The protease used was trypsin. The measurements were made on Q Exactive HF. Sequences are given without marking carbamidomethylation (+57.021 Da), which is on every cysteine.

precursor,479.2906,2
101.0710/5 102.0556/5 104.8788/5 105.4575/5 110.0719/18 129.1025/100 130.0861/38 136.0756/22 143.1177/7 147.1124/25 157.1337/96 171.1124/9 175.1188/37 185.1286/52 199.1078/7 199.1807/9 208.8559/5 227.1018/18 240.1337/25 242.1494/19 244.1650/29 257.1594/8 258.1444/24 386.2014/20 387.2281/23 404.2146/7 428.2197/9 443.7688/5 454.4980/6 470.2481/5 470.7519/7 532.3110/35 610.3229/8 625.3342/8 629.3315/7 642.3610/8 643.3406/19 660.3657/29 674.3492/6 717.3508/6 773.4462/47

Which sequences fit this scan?
* ALLQKEQK: very high

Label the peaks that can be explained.
101.0710 imm(Q), 102.0556 imm(E), 129.1025 y1-H2O+, 130.0861 y1-NH3+, 147.1124 y1+, 157.1337 a2+, 185.1286 b2+, 242.1494 LQ internal, 257.1594 y2-H2O+, 258.1444 y2-NH3+, 386.2014 y3-H2O+, 387.2281 y6++, 404.2146 y3+, 443.7688 y7++, 532.3110 y4+, 642.3610 y5-H2O+, 643.3406 y5-NH3+, 660.3657 y5+, 773.4462 y6+

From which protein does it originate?
Pleckstrin homology-like domain family B member 1 (PHLDB1, Q86UU1), residues 764 to 771.

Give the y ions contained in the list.
y1, y3, y4, y5, y6 and y7.

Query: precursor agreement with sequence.
The expected m/z is 479.2900, making the error +1.2 ppm.

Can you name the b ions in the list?
b2.